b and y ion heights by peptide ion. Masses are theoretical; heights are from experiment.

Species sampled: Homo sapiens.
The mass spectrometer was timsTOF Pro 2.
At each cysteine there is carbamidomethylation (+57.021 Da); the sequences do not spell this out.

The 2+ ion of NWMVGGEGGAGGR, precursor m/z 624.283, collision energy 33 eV
[301.13 38] [b2]
[360.20 26] [y4]
[432.17 100] [b3]
[474.24 66] [y6]
[531.24 20] [b4]
[588.26 22] [b5]
[603.28 33] [y7]
[660.31 36] [y8]
[717.33 82] [y9]
[816.40 40] [y10]
[947.44 50] [y11]

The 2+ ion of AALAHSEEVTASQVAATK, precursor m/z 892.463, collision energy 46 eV
[248.16 23] [y2]
[256.17 23] [b3]
[319.20 32] [y3]
[327.20 53] [b4]
[390.23 100] [y4]
[464.26 76] [b5]
[489.30 47] [y5]
[551.29 58] [b6]
[617.36 48] [y6]
[680.34 44] [b7]
[704.39 30] [y7]
[775.43 30] [y8]
[809.38 48] [b8]
[876.48 41] [y9]
[908.45 69] [b9]
[975.55 29] [y10]
[1009.49 31] [b10]
[1080.53 22] [b11]
[1104.59 19] [y11]
[1167.56 16] [b12]
[1233.63 11] [y12]
[1295.62 15] [b13]
[1320.66 27] [y13]
[1394.69 18] [b14]
[1457.72 12] [y14]
[1465.73 5] [b15]
[1536.77 16] [b16]

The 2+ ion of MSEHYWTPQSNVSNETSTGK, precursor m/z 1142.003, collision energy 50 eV
[392.21 8] [y4]
[485.18 67] [b4]
[493.26 69] [y5]
[823.38 100] [y8]
[834.32 89] [b6]
[935.37 81] [b7]
[1123.52 28] [y11]
[1348.63 51] [y13]
[1635.76 55] [y15]

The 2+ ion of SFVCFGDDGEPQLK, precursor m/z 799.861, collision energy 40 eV
[334.18 59] [b3]
[485.31 100] [y4]
[671.37 56] [y6]
[786.40 6] [y7]
[958.45 55] [y9]
[1265.55 43] [y11]
[1364.62 33] [y12]

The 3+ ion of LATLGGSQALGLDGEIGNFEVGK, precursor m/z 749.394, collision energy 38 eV
[286.18 18] [b3]
[303.20 28] [y3]
[432.23 36] [y8 2+]
[432.25 36] [y4]
[456.28 18] [b5]
[579.31 21] [y5]
[600.34 19] [b7]
[693.36 61] [y6]
[728.39 28] [b8]
[750.38 100] [y7]
[799.43 40] [b9]
[863.46 47] [y8]
[912.51 26] [b10]
[969.54 36] [b11]
[992.50 18] [y9]
[1049.53 25] [y10]
[1082.62 34] [b12]
[1164.55 28] [y11]
[1254.67 22] [b14]
[1334.66 24] [y13]

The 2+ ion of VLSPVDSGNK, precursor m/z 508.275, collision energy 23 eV
[397.24 51] [b4]
[405.21 56] [y4]
[496.31 53] [b5]
[520.24 75] [y5]
[611.34 42] [b6]
[619.30 100] [y6]
[755.39 22] [b8]
[803.39 29] [y8]
[869.44 34] [b9]
[916.47 42] [y9]

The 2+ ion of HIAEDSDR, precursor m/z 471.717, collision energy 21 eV
[251.15 69] [b2]
[377.18 57] [y3]
[566.26 34] [b5]
[692.28 100] [y6]
[768.32 24] [b7]
[805.37 51] [y7]